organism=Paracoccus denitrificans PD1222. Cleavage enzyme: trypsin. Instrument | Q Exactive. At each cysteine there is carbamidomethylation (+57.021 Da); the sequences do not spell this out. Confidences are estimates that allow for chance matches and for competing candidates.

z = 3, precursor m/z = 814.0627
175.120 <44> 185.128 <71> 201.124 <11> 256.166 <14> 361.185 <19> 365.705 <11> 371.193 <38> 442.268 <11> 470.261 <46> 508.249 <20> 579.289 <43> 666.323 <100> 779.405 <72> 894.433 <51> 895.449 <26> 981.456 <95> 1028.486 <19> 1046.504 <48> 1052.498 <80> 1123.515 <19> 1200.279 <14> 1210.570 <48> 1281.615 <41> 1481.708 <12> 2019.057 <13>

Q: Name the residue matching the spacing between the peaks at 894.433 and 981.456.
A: Between the peaks lies a gap of 87.023, matching serine (S), for which the residue mass is 87.032.

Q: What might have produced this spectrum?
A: ALADVTTATDSIASAASDISAFGER
Reliability: high, 99%
Also possible: nothing close

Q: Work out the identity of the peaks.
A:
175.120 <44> [y1] 185.128 <71> [b2] 201.124 <11> [internal VT] 256.166 <14> [b3] 361.185 <19> [y3] 365.705 <11> [?] 371.193 <38> [b4] 442.268 <11> [a5] 470.261 <46> [b5] 508.249 <20> [y4] 579.289 <43> [y5] 666.323 <100> [y6] 779.405 <72> [y7] 894.433 <51> [y8] 895.449 <26> [?] 981.456 <95> [y9] 1028.486 <19> [b11-H2O] 1046.504 <48> [b11] 1052.498 <80> [y10] 1123.515 <19> [?] 1200.279 <14> [?] 1210.570 <48> [y12] 1281.615 <41> [y13] 1481.708 <12> [y15] 2019.057 <13> [?]

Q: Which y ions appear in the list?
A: y1, y3, y4, y5, y6, y7, y8, y9, y10, y12, y13 and y15.